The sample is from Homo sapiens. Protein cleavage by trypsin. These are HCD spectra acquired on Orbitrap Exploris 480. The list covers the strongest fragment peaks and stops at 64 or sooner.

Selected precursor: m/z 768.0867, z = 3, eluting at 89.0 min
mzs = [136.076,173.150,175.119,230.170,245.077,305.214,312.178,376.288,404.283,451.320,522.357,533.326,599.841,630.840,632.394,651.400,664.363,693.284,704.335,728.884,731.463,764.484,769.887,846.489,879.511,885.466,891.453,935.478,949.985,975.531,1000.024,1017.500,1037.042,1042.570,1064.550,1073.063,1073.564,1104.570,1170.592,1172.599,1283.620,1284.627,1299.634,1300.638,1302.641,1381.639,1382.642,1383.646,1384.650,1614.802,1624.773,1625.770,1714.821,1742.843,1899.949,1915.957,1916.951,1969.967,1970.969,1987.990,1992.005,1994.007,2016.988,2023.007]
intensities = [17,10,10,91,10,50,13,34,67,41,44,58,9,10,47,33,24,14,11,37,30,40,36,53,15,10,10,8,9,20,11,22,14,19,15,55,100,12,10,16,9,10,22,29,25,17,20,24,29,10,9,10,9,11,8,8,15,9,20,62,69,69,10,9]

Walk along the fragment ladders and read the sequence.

Precursor (3+) at m/z 768.0867: neutral mass 2301.238 Da.

y fragments, read from the C-terminus, starting with one water and one proton (19.018):
y1 451.320: +432.302 = K(+304.21)
y2 522.357: +71.037 = A
y3 651.400: +129.043 = E
y4 764.484: +113.084 = L/I
y5 879.511: +115.027 = D
y6 1042.570: +163.059 = Y
Subtract the last y ion from the whole peptide (MH+): 1259.68 = a stretch that the mass alone does not identify

Reading from the N-terminal end, the b series starts at a proton (1.007):
b1 404.283: +403.276 = V with the terminal +304.21
b2 533.326: +129.043 = E
b3 632.394: +99.068 = V
b4 731.463: +99.069 = V
b5 846.489: +115.026 = D
b6 975.531: +129.042 = E
b7 1104.570: +129.039 = E

Joining the ladders at b 1104.570 and y 1042.570: 156.11 = R

It matches [TMTpro]-VEVVDEERYDIEAK[TMTpro], which is 2301.235 Da by calculation. Note that the steps do not separate L from I.

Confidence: firm
Annotated peaks: 404.283 b1, 533.326 b2, 846.489 b5, 305.214 tag ion, 632.394 b3, 522.357 y2, 451.320 y1, 764.484 y4, 728.884 y9^2+, 769.887 b10^2+, 376.288 a1, 651.400 y3, 731.463 b4, 664.363 y8^2+, 975.531 b6, 1042.570 y6, 136.076 imm(Y), 879.511 y5, 1104.570 b7, 630.840 b8^2+, 885.466 y12^2+, 245.077 int DE, 599.841 y7^2+, 949.985 y13^2+